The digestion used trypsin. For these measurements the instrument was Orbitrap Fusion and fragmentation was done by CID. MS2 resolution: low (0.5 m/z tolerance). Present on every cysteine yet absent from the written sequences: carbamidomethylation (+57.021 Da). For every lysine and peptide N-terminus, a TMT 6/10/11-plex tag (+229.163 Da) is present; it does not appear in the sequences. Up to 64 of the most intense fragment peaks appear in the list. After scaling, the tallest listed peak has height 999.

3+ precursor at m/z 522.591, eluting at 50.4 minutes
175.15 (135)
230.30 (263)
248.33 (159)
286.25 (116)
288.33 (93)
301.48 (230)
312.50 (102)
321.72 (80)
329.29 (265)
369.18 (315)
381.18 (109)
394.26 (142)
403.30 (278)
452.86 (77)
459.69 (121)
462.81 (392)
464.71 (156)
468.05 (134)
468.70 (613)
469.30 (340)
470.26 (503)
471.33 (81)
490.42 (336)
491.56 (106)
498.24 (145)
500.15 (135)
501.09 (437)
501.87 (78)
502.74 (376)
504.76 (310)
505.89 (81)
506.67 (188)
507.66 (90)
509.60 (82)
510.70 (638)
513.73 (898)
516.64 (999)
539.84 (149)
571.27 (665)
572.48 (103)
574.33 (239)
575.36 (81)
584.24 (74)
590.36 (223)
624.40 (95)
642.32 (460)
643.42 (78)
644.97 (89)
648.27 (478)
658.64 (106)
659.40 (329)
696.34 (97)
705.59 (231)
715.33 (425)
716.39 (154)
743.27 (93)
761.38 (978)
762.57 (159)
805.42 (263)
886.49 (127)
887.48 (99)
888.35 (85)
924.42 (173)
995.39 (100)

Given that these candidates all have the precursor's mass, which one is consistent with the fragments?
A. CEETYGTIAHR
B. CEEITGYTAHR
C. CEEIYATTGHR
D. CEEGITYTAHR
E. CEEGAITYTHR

CEEIYATTGHR, option C. Matched b and y ions: 6 for A, 8 for B, 16 for C, 6 for D and 7 for E.

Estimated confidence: 0.99
Peak assignments: 175.15 is y1, 369.18 is y3, 470.26 is y4, 571.27 is y5, 286.25 is y5^2, 642.32 is y6, 321.72 is y6^2, 805.42 is y7, 403.30 is y7^2, 459.69 is y8^2, 648.27 is b3, 761.38 is b4, 924.42 is b5, 462.81 is b5^2, 995.39 is b6, 498.24 is b6^2, 696.34 is b10^2, 539.84 is b7-H2O^2, 590.36 is b8-H2O^2, 516.64 is prec-H2O^3, 471.33 is y4 13C, 643.42 is y6 13C, 762.57 is b4 13C